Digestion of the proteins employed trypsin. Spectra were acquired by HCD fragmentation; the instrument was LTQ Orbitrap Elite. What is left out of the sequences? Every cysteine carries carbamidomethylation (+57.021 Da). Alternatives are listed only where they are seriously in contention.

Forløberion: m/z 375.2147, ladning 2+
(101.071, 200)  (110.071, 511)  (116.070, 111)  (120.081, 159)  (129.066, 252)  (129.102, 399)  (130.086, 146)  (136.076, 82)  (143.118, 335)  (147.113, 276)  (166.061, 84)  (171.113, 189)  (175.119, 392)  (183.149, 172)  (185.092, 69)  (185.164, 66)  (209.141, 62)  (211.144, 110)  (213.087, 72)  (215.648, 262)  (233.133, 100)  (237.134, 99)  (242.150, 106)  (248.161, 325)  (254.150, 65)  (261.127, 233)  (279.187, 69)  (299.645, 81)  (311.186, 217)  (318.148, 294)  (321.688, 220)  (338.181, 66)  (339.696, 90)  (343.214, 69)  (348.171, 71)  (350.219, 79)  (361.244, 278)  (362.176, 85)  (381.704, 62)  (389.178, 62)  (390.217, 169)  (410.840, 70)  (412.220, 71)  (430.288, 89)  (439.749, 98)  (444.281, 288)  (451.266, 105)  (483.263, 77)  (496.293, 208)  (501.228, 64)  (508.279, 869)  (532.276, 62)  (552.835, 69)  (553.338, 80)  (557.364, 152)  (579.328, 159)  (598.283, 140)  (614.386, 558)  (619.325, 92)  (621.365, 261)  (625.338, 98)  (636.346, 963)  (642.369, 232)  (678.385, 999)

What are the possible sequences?
AGIM[+15.9949]LTK
Confidence in the match: very high, 99%
Lower-ranked matches: none found

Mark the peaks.
678.385  y6
508.279  y4
614.386  y6-CH4SO
129.102  y1-H2O
248.161  y2
318.148  internal GIM[+15.9949]
444.281  y4-CH4SO
361.244  y3
147.113  y1
621.365  y5
129.066  b2
311.186  y5++
101.071  a2
557.364  y5-CH4SO
130.086  y1-NH3
242.150  b3
339.696  y6++
362.176  internal M[+15.9949]LT
343.214  precursor-CH4SO++
279.187  y5-CH4SO++